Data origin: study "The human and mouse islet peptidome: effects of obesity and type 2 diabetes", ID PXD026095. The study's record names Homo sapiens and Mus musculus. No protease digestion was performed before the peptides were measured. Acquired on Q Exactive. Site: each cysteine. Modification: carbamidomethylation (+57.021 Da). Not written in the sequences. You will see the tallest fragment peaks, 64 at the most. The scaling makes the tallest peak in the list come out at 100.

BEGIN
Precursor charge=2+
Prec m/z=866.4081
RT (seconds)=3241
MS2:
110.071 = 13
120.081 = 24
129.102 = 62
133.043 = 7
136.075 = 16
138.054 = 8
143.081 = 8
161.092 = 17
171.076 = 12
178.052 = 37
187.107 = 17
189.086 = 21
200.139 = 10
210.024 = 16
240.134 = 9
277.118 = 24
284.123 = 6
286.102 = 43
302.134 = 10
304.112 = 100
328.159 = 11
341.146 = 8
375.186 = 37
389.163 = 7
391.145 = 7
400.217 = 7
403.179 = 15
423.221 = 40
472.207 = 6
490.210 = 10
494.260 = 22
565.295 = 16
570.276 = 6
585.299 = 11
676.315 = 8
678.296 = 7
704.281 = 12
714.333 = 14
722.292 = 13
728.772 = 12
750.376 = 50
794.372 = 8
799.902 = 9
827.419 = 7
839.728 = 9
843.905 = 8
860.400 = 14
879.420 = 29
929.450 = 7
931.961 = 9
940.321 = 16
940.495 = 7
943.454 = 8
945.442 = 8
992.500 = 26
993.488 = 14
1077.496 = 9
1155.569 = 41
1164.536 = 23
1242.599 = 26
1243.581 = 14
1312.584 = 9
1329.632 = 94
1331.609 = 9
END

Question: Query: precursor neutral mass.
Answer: From (m/z − 1.00728) × 2 we get 1730.802 Da.

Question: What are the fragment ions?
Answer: {"immonium F": 120.081, "immonium Y": 136.075, "int(AA)": 143.081, "a2": 161.092, "b2-H2O": 171.076, "int(VS)": 187.107, "b2": 189.086, "int(AK)": 200.139, "y2-H2O": 277.118, "int(SDV-H2O)": 284.123, "b3-H2O": 286.102, "int(SDV)": 302.134, "b3": 304.112, "int(GQAA)": 328.159, "a4": 375.186, "int(SDVS)": 389.163, "int(AAKE)": 400.217, "b4": 403.179, "y3": 423.221, "b5-H2O": 472.207, "b5": 490.210, "y4": 494.260, "y5": 565.295, "b7-H2O": 722.292, "y7": 750.376, "y8": 879.420, "y9": 992.500, "y10": 1155.569, "y11": 1242.599, "y12-NH3": 1312.584, "y12": 1329.632}

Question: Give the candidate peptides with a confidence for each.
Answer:
- TSDVSSYLEGQAAKEF (confident, 99%)

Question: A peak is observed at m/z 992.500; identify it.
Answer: mz=992.500; ion=y9; description=the last 9 residues (LEGQAAKEF), charge 1+

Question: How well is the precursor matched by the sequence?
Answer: Expected m/z 866.4072; deviation +1.0 ppm.

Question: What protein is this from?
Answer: Pro-glucagon (GCG, P01275, Homo sapiens), residues 104 to 119 (other genes whose proteins hold it: 1).